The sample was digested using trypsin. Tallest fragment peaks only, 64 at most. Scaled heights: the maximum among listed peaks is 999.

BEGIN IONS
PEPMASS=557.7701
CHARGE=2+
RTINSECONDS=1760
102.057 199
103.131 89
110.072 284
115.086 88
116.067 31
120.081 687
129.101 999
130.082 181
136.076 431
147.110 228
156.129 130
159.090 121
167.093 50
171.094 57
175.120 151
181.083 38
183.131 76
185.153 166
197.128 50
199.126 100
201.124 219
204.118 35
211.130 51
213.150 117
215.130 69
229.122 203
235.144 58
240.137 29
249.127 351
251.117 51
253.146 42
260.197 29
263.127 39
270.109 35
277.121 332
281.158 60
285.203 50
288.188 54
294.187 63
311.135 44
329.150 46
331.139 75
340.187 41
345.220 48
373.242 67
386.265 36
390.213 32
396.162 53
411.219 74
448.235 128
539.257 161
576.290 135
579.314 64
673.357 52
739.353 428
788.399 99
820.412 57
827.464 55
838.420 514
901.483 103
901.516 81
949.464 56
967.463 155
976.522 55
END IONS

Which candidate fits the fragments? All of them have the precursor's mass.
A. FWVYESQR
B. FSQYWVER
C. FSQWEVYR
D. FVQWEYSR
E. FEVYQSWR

The answer is E, FEVYQSWR. Matched fragment ions of the b and y series: 3 for A, 2 for B, 2 for C, 2 for D and 8 for E.

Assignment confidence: 0.99
Labelled peaks: 175.12 [y1] | 448.24 [y3] | 576.29 [y4] | 739.35 [y5] | 838.42 [y6] | 967.46 [y7] | 277.12 [b2] | 539.26 [b4] | 820.41 [y6-H2O] | 949.46 [y7-H2O] | 249.13 [a2] | 201.12 [int EV-CO] | 229.12 [int EV] | 102.06 [E immonium] | 120.08 [F immonium] | 136.08 [Y immonium] | 159.09 [W immonium]